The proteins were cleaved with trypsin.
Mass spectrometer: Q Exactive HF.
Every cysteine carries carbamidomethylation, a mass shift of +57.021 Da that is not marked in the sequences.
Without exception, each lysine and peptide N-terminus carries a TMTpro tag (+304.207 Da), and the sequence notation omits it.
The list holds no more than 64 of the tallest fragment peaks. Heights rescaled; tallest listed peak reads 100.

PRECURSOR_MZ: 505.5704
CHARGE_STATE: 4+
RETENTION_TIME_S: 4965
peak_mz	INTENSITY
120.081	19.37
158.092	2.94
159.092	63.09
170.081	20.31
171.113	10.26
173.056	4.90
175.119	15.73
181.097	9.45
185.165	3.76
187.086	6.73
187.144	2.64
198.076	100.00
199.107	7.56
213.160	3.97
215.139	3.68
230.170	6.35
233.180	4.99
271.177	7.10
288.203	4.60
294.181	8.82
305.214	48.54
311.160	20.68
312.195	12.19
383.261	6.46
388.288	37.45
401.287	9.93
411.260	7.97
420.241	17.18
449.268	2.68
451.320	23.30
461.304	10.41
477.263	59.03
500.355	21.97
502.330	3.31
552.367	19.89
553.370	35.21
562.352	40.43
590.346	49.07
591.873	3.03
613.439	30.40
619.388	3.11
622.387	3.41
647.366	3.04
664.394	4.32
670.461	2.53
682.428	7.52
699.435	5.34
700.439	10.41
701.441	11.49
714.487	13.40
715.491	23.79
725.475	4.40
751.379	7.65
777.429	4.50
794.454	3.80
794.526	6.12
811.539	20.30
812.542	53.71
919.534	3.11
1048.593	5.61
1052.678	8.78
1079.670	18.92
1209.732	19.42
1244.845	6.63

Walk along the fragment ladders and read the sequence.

Converting the precursor at m/z 505.5704 (4+) to neutral mass gives 2018.252 Da.

y series | from C-terminus | start H2O + H+ (19.018):
y1 175.119: +156.101 = R
y2 288.203: +113.084 = L/I
y3 401.287: +113.084 = L/I
y4 500.355: +99.068 = V
y5 613.439: +113.084 = L/I
y6 714.487: +101.048 = T
y7 811.539: +97.052 = P
Last y ion to whole peptide (MH+): 1207.72 = a gap, not read here

For the b series, read from the N-terminus and start from a proton (1.007):
b1 420.241: +419.234 = D with the terminal +304.21
b2 477.263: +57.022 = G
b3 590.346: +113.083 = L/I

Across the two ladders, b 590.346 to the complement of y 811.539: 618.38 = a gap consistent with K(+304.21) + W

Together the steps give DGL[618.38 Da]PTLVLLR, with each open stretch written as its mass. I and L are not distinguished.

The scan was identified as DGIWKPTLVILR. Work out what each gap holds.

Gap 618.38 -> WK[TMTpro] (618.381)
Calculated mass 2018.254 Da; observed 2018.252 Da.

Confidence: firm
Ion assignments: 159.092: imm. W, 477.263: b2, 590.346: b3, 305.214: intact tag, 562.352: a3, 613.439: y5, 500.355: y4, 811.539: y7, 420.241: b1, 175.119: y1, 714.487: y6, 401.287: y3, 411.260: internal PTLV, 271.177: y2-NH3, 288.203: y2, 158.092: y1-NH3, 449.268: a2